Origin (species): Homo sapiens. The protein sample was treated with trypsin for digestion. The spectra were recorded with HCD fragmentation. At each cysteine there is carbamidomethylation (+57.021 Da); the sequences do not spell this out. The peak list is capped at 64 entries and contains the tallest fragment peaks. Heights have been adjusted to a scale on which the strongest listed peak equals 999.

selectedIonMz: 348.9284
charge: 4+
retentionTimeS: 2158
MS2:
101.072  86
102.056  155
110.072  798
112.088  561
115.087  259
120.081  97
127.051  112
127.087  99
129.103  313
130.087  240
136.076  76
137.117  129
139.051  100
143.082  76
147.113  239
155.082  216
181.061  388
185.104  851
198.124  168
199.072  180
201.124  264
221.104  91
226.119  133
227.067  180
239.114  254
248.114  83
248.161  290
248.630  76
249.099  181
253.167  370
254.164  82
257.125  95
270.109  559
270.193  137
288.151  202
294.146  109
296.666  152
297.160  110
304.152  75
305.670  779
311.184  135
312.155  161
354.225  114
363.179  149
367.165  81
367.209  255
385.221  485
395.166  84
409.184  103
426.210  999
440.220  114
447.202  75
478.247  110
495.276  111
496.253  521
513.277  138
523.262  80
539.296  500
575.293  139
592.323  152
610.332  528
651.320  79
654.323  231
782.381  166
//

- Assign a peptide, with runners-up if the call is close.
  EDIRPGDPQHTK (0.99)

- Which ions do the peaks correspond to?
  imm(Q) (101.072) | a1 (102.056) | imm(H) (110.072) | imm(R-17) (112.088) | y1-18 (129.103) | y1-17 (130.087) | y1 (147.113) | b2-18 (227.067) | y2 (248.161) | b4-18(2+) (248.630) | internal-PGD (270.109) | y5-18(2+) (296.666) | y5(2+) (305.670) | internal-RPG (311.184) | y6(2+) (363.179) | internal-PGDP (367.165) | y3-18 (367.209) | y3 (385.221) | internal-RPGD (426.210) | y8(2+) (440.220) | b4-18 (496.253) | y4 (513.277) | y5-18 (592.323) | y5 (610.332) | y7 (782.381)

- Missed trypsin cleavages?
  No missed sites.